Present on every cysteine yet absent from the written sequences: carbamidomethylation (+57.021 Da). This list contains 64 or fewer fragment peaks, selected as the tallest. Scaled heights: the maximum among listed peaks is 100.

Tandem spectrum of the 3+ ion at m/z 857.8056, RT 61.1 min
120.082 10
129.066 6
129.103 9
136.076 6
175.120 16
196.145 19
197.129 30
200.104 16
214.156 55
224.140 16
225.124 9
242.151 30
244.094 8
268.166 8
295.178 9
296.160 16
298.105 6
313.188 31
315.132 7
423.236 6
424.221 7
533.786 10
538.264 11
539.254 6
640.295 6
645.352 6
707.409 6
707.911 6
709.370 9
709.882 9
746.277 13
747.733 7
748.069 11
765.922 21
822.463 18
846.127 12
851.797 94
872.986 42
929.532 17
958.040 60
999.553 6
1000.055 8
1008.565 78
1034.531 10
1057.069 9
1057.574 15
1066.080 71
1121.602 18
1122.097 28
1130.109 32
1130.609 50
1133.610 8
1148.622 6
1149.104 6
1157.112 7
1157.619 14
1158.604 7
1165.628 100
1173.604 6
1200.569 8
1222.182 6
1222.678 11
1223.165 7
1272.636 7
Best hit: QLAQDTGLTILQVNNWFINARR [90%]
Modified residues: none; Matched intensity: 80%; Backbone bonds with an ion: 11 of 21; Residues whose order the peaks leave open: Q1-L2, L11-Q12, V13-R21
Interpreted peaks:
175.120,y1
645.352,y10(2+)
765.922,y12(2+)
822.463,y13(2+)
872.986,y14(2+)
929.532,y15(2+)
958.040,y16(2+)
1008.565,y17(2+)
1066.080,y18(2+)
1130.109,y19(2+)
1165.628,y20(2+)
242.151,b2
313.188,b3
1173.604,y9-NH3
999.553,y17-H2O(2+)
1000.055,y17-NH3(2+)
1057.069,y18-H2O(2+)
1057.574,y18-NH3(2+)
1121.602,y19-NH3(2+)
1157.112,y20-NH3(2+)
224.140,b2-H2O
225.124,b2-NH3
295.178,b3-H2O
296.160,b3-NH3
423.236,b4-H2O
424.221,b4-NH3
538.264,b5-H2O
539.254,b5-NH3
640.295,b6-NH3
214.156,a2
851.797,p-H2O(3+)
200.104,internal AQ
244.094,internal QD
315.132,internal AQD
120.082,Imm-F
1122.097,y19-NH3(2+)+i
1130.609,y19(2+)+i
1157.619,y20-NH3(2+)+i

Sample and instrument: The origin of the sample is Homo sapiens. Proteins were digested with trypsin. The peptide ions were fragmented by HCD.